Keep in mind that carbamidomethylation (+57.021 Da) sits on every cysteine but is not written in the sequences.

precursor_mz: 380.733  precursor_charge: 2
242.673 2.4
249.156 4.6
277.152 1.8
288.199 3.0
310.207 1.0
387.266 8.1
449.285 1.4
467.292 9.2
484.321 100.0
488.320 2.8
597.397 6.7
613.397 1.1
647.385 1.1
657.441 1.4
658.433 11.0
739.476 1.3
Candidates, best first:
* YLPAAIL	45%
* YLPAALL	45%
The I/L forms fit the peaks equally well.
Measured neutral mass: 759.451 Da
Fragment ions under the best match: {"a2": 249.156, "b2": 277.152, "y4": 387.266, "y5": 484.321, "y6": 597.397}

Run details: Sample: Periconia digitata. Recorded for this sample: strain: Y3 (CNCM I-4278); material: mycelium. Enzyme used for proteolysis: trypsin. The spectra were recorded on timsTOF Pro.